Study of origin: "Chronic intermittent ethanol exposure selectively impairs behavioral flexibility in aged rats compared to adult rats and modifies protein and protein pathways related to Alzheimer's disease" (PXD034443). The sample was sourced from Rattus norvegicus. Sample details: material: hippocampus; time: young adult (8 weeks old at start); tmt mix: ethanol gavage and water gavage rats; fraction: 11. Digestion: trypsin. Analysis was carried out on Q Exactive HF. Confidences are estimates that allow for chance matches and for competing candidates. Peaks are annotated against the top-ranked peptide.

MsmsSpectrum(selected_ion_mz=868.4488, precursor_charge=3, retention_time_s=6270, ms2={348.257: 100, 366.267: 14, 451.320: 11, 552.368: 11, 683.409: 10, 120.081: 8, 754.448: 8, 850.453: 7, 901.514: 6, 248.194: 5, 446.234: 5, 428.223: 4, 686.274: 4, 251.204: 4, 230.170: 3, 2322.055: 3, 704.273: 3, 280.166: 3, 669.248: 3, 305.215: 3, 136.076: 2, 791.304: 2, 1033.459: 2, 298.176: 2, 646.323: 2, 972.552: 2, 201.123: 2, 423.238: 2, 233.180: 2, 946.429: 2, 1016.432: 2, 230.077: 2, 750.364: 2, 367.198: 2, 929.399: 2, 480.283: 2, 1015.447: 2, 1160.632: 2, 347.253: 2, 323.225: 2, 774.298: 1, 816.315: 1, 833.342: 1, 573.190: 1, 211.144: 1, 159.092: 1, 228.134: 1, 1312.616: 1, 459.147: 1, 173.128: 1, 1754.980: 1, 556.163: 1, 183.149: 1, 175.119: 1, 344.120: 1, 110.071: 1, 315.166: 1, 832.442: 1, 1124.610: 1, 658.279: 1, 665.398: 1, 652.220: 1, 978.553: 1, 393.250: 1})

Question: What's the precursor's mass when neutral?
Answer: Neutral mass: 2602.325 Da; formula: (m/z − 1.00728) × 3.

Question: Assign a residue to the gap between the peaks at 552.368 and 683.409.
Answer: The two peaks differ by 131.041; this matches methionine (M), residue mass 131.040.

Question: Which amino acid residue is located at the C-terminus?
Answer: Lysine, symbol K.

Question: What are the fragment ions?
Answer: 120.081 is imm(F), 230.077 is b2, 280.166 is LSP-H2O internal, 298.176 is LSP internal, 305.215 is tag ion, 344.120 is b3, 451.320 is y1, 459.147 is b4, 552.368 is y2, 556.163 is b5-NH3, 573.190 is b5, 658.279 is a6, 665.398 is y3-H2O, 669.248 is b6-NH3, 683.409 is y3, 686.274 is b6, 754.448 is y4, 816.315 is b7-NH3, 833.342 is b7, 901.514 is y5, 929.399 is b8-NH3, 946.429 is b8, 972.552 is y6, 1015.447 is b9-H2O, 1016.432 is b9-NH3, 1033.459 is b9, 1160.632 is y8, 1312.616 is b12-H2O

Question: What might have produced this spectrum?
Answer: NDNDNIFLSPLSISTAFAMTK[+304.2071]
Match confidence: almost certain, 99%

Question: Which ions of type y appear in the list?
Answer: y1, y2, y3, y4, y5, y6 and y8.

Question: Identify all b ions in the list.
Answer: b2, b3, b4, b5, b6, b7, b8 and b9.

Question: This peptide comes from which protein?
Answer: Antithrombin-III (rCG_45963, A6ID68), residues 72 to 92; it is shared, with other genes numbering 1.